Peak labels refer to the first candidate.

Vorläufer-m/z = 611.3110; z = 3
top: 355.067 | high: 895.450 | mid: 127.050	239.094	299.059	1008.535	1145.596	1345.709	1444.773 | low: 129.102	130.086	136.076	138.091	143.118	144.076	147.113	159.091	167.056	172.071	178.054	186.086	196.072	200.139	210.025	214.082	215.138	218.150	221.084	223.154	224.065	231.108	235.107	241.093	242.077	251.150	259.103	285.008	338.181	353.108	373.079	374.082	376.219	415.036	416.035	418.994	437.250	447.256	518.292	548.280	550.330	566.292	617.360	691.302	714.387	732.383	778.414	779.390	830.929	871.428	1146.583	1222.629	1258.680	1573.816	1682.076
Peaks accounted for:
- y1, 147.113
- y2, 218.150
- y4, 376.219
- y5, 447.256
- y6, 518.292
- y7, 617.360
- y8, 732.383
- y9, 895.450
- y10, 1008.535
- y11, 1145.596
- y12, 1258.680
- y13, 1345.709
- y14, 1444.773
- y15, 1573.816
- y16²⁺, 830.929
- b1, 172.071
- b2, 259.103
- y1-H2O, 129.102
- y1-NH3, 130.086
- y2-H2O, 200.139
- y15-H2O²⁺, 778.414
- b2-H2O, 241.093
- b2-NH3, 242.077
- a1, 144.076
- a2, 231.108
- internal-LH-CO, 223.154
- internal-LH, 251.150
- internal-SLH, 338.181
- internal-VSLH, 437.250
- immonium Y, 136.076
Sequences that fit:
  [+57.0215]-NSEVSLHIYDVAAGTAK (probable, 90%)
Elemental formula: C79H126N22O28; Monoisotopic mass: 1830.9112 Da; Precursor mass error: -0.0 ppm; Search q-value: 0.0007; Source protein: Dipeptidyl-peptidase-4 (SAMN05444388_101522, A0A1M5GQZ5)

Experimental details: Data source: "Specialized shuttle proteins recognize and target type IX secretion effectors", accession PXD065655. Sample source (organism): Flavobacterium johnsoniae. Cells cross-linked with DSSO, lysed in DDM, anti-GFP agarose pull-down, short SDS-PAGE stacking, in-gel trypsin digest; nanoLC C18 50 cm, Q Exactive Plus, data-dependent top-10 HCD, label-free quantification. Sample conditions: strain: CJ1827 (streptomycin-resistant derivative of ATCC 17061); material: cell lysate; medium: Casitone Yeast Extract (CYE); extract: anti-GFP co-immunoprecipitation after DSSO cross-linking. Digestion was done with trypsin. Acquisition instrument: Q Exactive Plus. Peaks come from MaxQuant's processed lists, in which most multiply charged fragments are given as 1+.